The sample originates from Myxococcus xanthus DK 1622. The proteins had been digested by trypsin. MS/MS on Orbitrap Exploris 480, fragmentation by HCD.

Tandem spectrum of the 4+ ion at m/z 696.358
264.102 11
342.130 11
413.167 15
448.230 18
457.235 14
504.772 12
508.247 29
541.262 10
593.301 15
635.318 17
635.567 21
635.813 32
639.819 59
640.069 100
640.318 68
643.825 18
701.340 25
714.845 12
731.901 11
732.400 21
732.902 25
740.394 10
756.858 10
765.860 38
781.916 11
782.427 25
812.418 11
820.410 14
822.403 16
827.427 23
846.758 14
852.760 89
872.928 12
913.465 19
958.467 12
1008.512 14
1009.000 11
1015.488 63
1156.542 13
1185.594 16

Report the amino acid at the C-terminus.
K, that is, lysine.

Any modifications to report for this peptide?
No, nothing to report.

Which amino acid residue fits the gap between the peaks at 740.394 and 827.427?
A gap of 87.033 fits serine (S), residue mass 87.032.

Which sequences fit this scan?
LIPDEAKGTLTIEDTGIGMSHDELVK
P(correct): 0.99

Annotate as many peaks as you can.
- PDE internal, 342.130
- PDEA internal, 413.167
- y9²⁺, 508.247
- PDEAK internal, 541.262
- y11²⁺, 593.301
- y12-NH3²⁺, 635.318
- y24⁴⁺, 639.819
- y24⁴⁺ iso1, 640.069
- y24⁴⁺ iso2, 640.318
- y12²⁺, 643.825
- y13²⁺, 701.340
- y6, 740.394
- y14-H2O²⁺, 756.858
- y14²⁺, 765.860
- y23³⁺, 820.410
- y15²⁺, 822.403
- y7, 827.427
- y24³⁺, 852.760
- y16²⁺, 872.928
- y8, 958.467
- y19²⁺, 1008.512
- y9, 1015.488
- y11, 1185.594